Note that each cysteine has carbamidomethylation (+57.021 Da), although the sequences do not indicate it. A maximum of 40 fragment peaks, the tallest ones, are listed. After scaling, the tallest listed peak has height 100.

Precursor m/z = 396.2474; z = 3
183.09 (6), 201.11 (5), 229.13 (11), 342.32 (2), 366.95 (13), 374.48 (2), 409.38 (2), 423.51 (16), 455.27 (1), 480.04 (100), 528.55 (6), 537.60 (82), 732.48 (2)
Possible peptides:
1) IDLLMNLVKK [99%]
Mods: none | Share of listed intensity explained: 96% | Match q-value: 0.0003 | Organism: Rhizobium leguminosarum | Order taken from the database: M5-K10
Identified fragments:
| m/z | ion |
|---|---|
| 732.48 | y6 |
| 366.95 | y6²⁺ |
| 423.51 | y7²⁺ |
| 480.04 | y8²⁺ |
| 537.60 | y9²⁺ |
| 229.13 | b2 |
| 342.32 | b3 |
| 455.27 | b4 |
| 528.55 | y9-H2O²⁺ |
| 201.11 | a2 |

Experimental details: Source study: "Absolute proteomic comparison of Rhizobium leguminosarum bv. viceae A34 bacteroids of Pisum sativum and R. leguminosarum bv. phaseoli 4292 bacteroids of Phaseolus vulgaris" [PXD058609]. The protease used was trypsin. Fragmentation was carried out by CID, with LTQ Orbitrap as the instrument. Expect fragment mass errors of up to 0.5 m/z.